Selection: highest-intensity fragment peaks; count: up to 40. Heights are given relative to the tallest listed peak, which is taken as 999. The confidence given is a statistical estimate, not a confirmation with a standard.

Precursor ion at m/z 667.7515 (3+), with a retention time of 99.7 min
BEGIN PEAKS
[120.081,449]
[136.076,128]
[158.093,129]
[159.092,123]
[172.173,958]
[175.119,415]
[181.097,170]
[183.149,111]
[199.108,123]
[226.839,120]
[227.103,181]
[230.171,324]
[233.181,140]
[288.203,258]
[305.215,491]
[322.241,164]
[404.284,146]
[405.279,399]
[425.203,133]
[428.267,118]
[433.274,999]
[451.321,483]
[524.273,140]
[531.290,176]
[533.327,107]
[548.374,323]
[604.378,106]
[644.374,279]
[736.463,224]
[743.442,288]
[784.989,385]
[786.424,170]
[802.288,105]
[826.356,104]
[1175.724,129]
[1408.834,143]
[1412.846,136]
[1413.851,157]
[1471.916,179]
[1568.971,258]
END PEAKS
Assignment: (tmtpro)-QPPETLLTLRPK(tmtpro)
Confidence: 90%
Molecular formula: C79[13C]14H159N19[15N]4O24; Share of listed intensity explained: 39%; Bonds covered: 4 of 11; Species: Rattus norvegicus; Observed mass: 2000.233 Da
Identified fragments:
BEGIN PEAKS
[120.081,449] <?>
[136.076,128] <?>
[158.093,129] <?>
[159.092,123] <?>
[172.173,958] <?>
[175.119,415] <?>
[181.097,170] <?>
[183.149,111] <?>
[199.108,123] <?>
[226.839,120] <?>
[227.103,181] <?>
[230.171,324] <?>
[233.181,140] <?>
[288.203,258] <?>
[305.215,491] <tag ion>
[322.241,164] <?>
[404.284,146] <?>
[405.279,399] <a1>
[425.203,133] <PPET internal>
[428.267,118] <?>
[433.274,999] <b1>
[451.321,483] <y1>
[524.273,140] <?>
[531.290,176] <?>
[533.327,107] <?>
[548.374,323] <y2>
[604.378,106] <?>
[644.374,279] <?>
[736.463,224] <y10(2+)>
[743.442,288] <?>
[784.989,385] <y11(2+)>
[786.424,170] <?>
[802.288,105] <?>
[826.356,104] <?>
[1175.724,129] <?>
[1408.834,143] <?>
[1412.846,136] <?>
[1413.851,157] <?>
[1471.916,179] <y10>
[1568.971,258] <y11>
END PEAKS

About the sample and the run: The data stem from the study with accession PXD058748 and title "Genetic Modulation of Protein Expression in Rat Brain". Derived from Rattus norvegicus. Recorded for this sample: material: whole brain. Enzymatic digestion was performed using trypsin. Instrument used: Orbitrap Fusion. Fragmentation used: HCD.